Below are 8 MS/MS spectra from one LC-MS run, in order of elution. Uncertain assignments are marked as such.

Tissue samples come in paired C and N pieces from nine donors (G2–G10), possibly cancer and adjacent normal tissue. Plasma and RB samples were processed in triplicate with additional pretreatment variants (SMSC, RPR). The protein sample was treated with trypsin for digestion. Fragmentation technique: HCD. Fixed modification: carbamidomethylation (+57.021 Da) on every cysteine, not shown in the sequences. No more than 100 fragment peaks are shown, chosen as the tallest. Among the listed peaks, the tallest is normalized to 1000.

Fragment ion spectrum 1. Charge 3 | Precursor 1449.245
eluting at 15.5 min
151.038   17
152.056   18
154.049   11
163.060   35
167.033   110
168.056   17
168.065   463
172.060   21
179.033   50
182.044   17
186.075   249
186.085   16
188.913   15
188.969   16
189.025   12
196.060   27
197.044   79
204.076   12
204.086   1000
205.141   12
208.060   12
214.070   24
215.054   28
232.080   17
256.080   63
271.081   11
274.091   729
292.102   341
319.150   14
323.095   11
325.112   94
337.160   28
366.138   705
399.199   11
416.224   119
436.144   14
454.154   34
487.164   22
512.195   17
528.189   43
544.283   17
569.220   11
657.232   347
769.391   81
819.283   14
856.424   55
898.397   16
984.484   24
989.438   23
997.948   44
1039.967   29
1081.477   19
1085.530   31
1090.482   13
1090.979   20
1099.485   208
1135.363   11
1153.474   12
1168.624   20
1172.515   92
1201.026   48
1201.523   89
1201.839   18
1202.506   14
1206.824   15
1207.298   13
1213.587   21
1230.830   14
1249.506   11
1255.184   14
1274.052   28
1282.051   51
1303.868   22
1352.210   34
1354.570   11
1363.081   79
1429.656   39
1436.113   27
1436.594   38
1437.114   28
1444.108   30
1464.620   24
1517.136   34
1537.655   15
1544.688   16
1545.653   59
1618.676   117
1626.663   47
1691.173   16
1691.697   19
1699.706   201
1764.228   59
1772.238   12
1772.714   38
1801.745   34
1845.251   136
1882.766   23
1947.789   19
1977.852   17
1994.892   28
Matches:
1. AQHN(HexNAc4Hex5Fuc1NeuAc2)DSEQTQSPQQPGSR [0.90]
Monoisotopic mass: 4344.7142 Da
Share of listed intensity explained: 70%
Backbone bonds with an ion: 11 of 17
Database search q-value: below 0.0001
Precursor neutral mass: 4344.713 Da
Assigned peaks: 416.224 = y4, 544.283 = y5 +Q, 769.391 = y7 +PQ, 856.424 = y8 +S, 984.484 = y9 +Q, 1085.530 = y10 +T, 1213.587 = y11 +Q, 1429.656 = y13 +SE, 1544.688 = y14 +D, 898.397 = y16 2+ +HN, 337.160 = b3 +AQH, 399.199 = y4-NH3, 319.150 = b3-H2O, 168.065 = oxonium HexNAc-2H2O, 186.075 = oxonium HexNAc-H2O, 204.086 = oxonium HexNAc, 274.091 = oxonium NeuAc-H2O, 292.102 = oxonium NeuAc, 366.138 = oxonium HexHexNAc, 512.195 = oxonium HexHexNAcFuc, 528.189 = oxonium Hex2HexNAc, 657.232 = oxonium HexHexNAcNeuAc, 997.948 = Y0 2+, 1099.485 = Y1 2+, 1172.515 = Y1+Fuc 2+, 1201.026 = Y2 2+, 1274.052 = Y2+Fuc 2+, 1282.051 = Y3 2+, 1363.081 = Y4 2+, 1444.108 = Y5 2+, 1994.892 = Y0, 1201.523 = Y2 2+ iso1

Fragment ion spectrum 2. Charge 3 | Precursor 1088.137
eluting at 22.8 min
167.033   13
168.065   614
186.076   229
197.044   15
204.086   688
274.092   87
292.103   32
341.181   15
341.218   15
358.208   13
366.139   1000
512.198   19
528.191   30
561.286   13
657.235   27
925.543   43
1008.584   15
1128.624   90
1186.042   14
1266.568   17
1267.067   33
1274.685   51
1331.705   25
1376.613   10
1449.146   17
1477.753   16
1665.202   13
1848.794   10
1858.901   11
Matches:
1. LLNINPNK plus an N-glycan near 2337 Da; its composition is open [0.90]
Precursor neutral mass: 3261.389 Da
Assigned peaks: 358.208 = y3 +PNK, 341.218 = b3 +LLN, 341.181 = y3-NH3, 168.065 = oxonium HexNAc-2H2O, 186.076 = oxonium HexNAc-H2O, 204.086 = oxonium HexNAc, 366.139 = oxonium HexHexNAc, 512.198 = oxonium HexHexNAcFuc, 528.191 = oxonium Hex2HexNAc, 925.543 = Y0, 1128.624 = Y1, 1274.685 = Y1+Fuc, 1331.705 = Y2, 1477.753 = Y2+Fuc

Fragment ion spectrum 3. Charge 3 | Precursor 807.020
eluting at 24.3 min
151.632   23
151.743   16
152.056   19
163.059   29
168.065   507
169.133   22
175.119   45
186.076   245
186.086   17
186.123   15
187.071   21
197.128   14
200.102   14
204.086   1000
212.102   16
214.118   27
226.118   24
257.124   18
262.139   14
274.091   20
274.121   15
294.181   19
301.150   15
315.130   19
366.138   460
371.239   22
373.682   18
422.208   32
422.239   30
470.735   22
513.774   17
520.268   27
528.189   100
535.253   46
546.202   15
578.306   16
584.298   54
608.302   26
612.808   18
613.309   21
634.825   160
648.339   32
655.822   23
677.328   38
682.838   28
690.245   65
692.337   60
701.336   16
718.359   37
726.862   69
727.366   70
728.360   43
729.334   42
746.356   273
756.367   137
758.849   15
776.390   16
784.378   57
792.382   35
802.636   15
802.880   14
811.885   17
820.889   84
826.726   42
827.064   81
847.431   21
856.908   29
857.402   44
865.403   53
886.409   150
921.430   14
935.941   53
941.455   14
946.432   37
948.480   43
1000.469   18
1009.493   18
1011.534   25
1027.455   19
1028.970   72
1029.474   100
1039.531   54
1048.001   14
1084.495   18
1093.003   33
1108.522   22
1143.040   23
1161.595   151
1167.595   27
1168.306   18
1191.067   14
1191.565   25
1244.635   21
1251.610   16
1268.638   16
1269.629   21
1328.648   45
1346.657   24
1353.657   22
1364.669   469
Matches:
1. N(HexNAc3Hex4)VTAQICIDK [0.90]
Monoisotopic mass: 2418.0354 Da
Share of listed intensity explained: 54%
Backbone bonds with an ion: 6 of 9
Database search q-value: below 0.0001
Precursor neutral mass: 2418.038 Da
Assigned peaks: 262.139 = y2 +DK, 535.253 = y4 +CI, 648.339 = y5 +I, 776.390 = y6 +Q, 847.431 = y7 +A, 948.480 = y8 +T, 214.118 = b2 +NV, 186.123 = a2, 168.065 = oxonium HexNAc-2H2O, 186.076 = oxonium HexNAc-H2O, 204.086 = oxonium HexNAc, 366.138 = oxonium HexHexNAc, 528.189 = oxonium Hex2HexNAc, 682.838 = Y1 2+, 784.378 = Y2 2+, 865.403 = Y3 2+, 946.432 = Y4 2+, 1027.455 = Y5 2+, 1161.595 = Y0, 1364.669 = Y1, 200.102 = AQ internal, 274.121 = IC internal, 301.150 = TAQ internal

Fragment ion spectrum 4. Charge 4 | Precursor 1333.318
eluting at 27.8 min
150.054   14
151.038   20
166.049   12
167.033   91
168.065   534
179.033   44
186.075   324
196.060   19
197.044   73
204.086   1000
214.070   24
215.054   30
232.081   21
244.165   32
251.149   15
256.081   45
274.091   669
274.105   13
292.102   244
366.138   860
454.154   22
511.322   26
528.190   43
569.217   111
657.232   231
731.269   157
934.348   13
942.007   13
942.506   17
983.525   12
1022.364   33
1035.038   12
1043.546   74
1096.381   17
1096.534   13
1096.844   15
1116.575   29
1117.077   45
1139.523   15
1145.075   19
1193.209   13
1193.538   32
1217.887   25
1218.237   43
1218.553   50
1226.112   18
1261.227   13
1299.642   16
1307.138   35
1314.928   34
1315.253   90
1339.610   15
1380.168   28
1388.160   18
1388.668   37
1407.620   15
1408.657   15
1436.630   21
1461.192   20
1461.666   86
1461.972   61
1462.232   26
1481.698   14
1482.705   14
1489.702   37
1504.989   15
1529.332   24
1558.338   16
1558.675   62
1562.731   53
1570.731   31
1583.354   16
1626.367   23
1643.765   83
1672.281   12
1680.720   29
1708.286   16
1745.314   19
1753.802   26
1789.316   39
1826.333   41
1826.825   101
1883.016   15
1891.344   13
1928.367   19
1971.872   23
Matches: unidentified
Precursor neutral mass: 5329.243 Da

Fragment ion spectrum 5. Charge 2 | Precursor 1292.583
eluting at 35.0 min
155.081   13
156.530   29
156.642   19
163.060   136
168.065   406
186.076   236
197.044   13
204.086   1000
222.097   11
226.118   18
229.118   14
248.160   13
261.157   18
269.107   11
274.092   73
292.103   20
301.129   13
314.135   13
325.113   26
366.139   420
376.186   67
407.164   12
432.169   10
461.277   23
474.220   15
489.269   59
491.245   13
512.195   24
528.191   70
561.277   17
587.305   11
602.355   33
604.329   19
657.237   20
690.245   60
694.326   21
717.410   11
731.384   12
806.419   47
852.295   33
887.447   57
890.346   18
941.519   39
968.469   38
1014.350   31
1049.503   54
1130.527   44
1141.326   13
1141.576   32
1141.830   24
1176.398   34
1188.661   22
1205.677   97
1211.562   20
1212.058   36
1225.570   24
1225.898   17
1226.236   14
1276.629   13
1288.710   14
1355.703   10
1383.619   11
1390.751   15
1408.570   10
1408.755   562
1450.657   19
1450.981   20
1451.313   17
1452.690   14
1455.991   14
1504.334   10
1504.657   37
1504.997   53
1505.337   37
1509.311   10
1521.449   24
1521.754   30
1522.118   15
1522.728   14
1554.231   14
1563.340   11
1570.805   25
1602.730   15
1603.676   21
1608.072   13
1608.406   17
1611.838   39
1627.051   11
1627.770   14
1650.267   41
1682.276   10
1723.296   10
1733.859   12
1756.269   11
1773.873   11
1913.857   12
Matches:
1. LDFIILNETK with an N-glycan of about 1378 Da, composition not settled [0.90]
Precursor neutral mass: 2583.151 Da
Assigned peaks: 248.160 = y2 +TK, 491.245 = y4 +NE, 604.329 = y5 +L, 717.410 = y6 +I, 229.118 = b2 +LD, 376.186 = b3 +F, 489.269 = b4 +I, 602.355 = b5 +I, 474.220 = y4-NH3, 587.305 = y5-NH3, 461.277 = a4, 168.065 = oxonium HexNAc-2H2O, 186.076 = oxonium HexNAc-H2O, 204.086 = oxonium HexNAc, 366.139 = oxonium HexHexNAc, 528.191 = oxonium Hex2HexNAc, 806.419 = Y2 2+, 887.447 = Y3 2+, 968.469 = Y4 2+, 1049.503 = Y5 2+, 1205.677 = Y0, 1408.755 = Y1, 1611.838 = Y2, 1773.873 = Y3, 261.157 = FI internal

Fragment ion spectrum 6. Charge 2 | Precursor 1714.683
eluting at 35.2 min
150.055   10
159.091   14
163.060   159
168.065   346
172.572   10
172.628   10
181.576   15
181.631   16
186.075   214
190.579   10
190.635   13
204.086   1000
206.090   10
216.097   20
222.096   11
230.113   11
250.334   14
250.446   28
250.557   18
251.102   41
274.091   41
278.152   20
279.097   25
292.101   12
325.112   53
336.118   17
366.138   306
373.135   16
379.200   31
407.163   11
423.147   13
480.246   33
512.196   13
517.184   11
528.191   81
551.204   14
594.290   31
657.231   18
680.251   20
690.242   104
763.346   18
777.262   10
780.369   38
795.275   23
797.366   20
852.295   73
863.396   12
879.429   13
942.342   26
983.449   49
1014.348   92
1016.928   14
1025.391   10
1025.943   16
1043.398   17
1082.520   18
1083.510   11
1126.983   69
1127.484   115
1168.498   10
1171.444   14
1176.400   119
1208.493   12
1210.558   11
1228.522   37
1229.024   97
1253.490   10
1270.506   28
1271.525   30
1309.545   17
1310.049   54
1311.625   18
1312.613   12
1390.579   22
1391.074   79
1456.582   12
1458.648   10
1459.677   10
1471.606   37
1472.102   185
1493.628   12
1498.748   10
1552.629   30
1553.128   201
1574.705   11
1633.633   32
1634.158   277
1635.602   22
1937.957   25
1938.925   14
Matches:
1. DYGSQEDFTQVWNTTMK carrying about 1378 Da of N-glycan of unsettled composition [0.90]
Precursor neutral mass: 3427.351 Da
Assigned peaks: 278.152 = y2 +MK, 379.200 = y3 +T, 480.246 = y4 +T, 594.290 = y5 +N, 780.369 = y6 +W, 879.429 = y7 +V, 279.097 = b2 +DY, 336.118 = b3 +G, 423.147 = b4 +S, 551.204 = b5 +Q, 680.251 = b6 +E, 795.275 = b7 +D, 942.342 = b8 +F, 1043.398 = b9 +T, 1171.444 = b10 +Q, 1270.506 = b11 +V, 1456.582 = b12 +W, 763.346 = y6-NH3, 777.262 = b7-H2O, 1025.391 = b9-H2O, 1253.490 = b11-NH3, 1552.629 = b13-H2O, 251.102 = a2, 168.065 = oxonium HexNAc-2H2O, 186.075 = oxonium HexNAc-H2O, 204.086 = oxonium HexNAc, 366.138 = oxonium HexHexNAc, 528.191 = oxonium Hex2HexNAc, 1126.983 = Y1 2+, 1228.522 = Y2 2+, 1309.545 = Y3 2+, 1390.579 = Y4 2+, 1471.606 = Y5 2+, 216.097 = SQ internal, 230.113 = TQ internal, 373.135 = QED internal, 159.091 = imm W, 1127.484 = Y1 2+ iso1, 1229.024 = Y2 2+ iso1

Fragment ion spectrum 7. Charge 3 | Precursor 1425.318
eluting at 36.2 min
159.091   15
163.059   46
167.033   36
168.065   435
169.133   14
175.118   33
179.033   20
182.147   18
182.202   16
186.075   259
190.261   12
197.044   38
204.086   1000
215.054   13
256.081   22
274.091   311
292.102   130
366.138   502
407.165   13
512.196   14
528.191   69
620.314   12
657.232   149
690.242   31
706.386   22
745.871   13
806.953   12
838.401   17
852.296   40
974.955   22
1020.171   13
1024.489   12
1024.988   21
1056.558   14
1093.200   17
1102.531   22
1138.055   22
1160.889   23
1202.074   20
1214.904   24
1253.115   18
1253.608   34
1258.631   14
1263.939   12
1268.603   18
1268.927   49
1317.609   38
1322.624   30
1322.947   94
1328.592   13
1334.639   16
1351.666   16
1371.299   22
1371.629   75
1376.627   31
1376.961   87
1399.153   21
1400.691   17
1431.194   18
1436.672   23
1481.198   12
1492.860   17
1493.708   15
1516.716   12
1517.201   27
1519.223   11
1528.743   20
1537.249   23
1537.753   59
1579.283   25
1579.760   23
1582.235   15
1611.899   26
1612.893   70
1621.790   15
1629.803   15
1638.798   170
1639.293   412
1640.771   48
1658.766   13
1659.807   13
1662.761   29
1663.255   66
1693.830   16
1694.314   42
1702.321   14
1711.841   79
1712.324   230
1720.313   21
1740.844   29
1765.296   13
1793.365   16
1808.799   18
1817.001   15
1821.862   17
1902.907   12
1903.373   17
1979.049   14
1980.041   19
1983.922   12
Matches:
1. VNGTWLQAGVVSWGEGCAQPNRPGIYTR with an N-glycan of about 1200 Da, composition not settled [0.90]
Precursor neutral mass: 4272.932 Da
Assigned peaks: 175.118 = y1 +R, 706.386 = y6, 838.401 = y15 2+, 974.955 = y17 2+ +SW, 1024.489 = y18 2+ +V, 1102.531 = y20 2+ +GV, 1138.055 = y21 2+ +A, 1202.074 = y22 2+ +Q, 1258.631 = y23 2+ +L, 1351.666 = y24 2+ +W, 1056.558 = y9-NH3, 1658.766 = y15-NH3, 168.065 = oxonium HexNAc-2H2O, 186.075 = oxonium HexNAc-H2O, 204.086 = oxonium HexNAc, 366.138 = oxonium HexHexNAc, 512.196 = oxonium HexHexNAcFuc, 528.191 = oxonium Hex2HexNAc, 1268.603 = Y4 3+, 1322.624 = Y5 3+, 1537.249 = Y0 2+, 1638.798 = Y1 2+, 159.091 = imm W, 1024.988 = y18 2+ iso1, 1268.927 = Y4 3+ iso1, 1537.753 = Y0 2+ iso1, 1639.293 = Y1 2+ iso1

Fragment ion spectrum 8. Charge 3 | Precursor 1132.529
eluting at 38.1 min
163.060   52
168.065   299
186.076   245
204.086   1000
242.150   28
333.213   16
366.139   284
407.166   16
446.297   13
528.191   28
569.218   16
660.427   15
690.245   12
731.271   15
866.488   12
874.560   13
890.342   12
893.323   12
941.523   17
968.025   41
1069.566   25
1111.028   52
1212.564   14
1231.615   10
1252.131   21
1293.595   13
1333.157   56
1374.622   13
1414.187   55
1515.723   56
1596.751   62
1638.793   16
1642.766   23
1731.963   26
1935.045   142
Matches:
1. LQLSNGN(HexNAc5Hex4)MTLTLLSVK [0.90]
Monoisotopic mass: 3394.5682 Da
Share of listed intensity explained: 81%
Backbone bonds with an ion: 5 of 15
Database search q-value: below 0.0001
Precursor neutral mass: 3394.565 Da
Assigned peaks: 333.213 = y3 +SVK, 446.297 = y4 +L, 660.427 = y6 +TL, 874.560 = y8 +TL, 242.150 = b2 +LQ, 168.065 = oxonium HexNAc-2H2O, 186.076 = oxonium HexNAc-H2O, 204.086 = oxonium HexNAc, 366.139 = oxonium HexHexNAc, 528.191 = oxonium Hex2HexNAc, 866.488 = Y0 2+, 968.025 = Y1 2+, 1069.566 = Y2 2+, 1231.615 = Y4 2+, 1731.963 = Y0, 1935.045 = Y1